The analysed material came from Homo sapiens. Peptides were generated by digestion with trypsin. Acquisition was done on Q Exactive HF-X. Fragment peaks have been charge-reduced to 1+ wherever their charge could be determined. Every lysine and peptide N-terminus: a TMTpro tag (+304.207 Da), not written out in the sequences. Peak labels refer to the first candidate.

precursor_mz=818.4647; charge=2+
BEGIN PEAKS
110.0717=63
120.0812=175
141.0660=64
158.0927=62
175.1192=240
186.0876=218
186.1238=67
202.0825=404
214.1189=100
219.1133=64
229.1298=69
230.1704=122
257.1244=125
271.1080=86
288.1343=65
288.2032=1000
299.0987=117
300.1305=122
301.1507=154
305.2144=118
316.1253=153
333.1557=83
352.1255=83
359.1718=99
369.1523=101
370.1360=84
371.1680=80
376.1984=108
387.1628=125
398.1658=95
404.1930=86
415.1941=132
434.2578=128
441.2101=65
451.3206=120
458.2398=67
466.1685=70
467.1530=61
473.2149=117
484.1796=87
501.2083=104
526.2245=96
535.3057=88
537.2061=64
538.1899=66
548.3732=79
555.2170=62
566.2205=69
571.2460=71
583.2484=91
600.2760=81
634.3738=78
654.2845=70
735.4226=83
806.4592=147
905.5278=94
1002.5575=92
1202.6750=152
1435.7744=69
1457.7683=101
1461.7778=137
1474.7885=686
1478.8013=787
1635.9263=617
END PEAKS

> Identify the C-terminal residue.
Arginine, R.

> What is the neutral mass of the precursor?
Using (m/z − 1.00728) × 2, the mass is 1634.915 Da.

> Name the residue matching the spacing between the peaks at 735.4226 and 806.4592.
Between the peaks lies a gap of 71.0366, matching alanine (A), for which the residue mass is 71.0371.

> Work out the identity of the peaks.
y1 +R (175.1192), y2 +L (288.2032), y9 (1002.5575), y11 +TV (1202.6750), b1 +E (434.2578), b2 +T (535.3057), b3 +V (634.3738), b4 +T (735.4226), b5 +A (806.4592), b6 +V (905.5278), y1-NH3 (158.0927), precursor (1635.9263), whole tag (305.2144)

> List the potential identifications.
ETVTAVTVQDLR, firm, 99%

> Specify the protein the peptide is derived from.
Titin (TTN, Q8WZ42), residues 30649 to 30660.

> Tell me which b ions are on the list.
b1, b2, b3, b4, b5 and b6.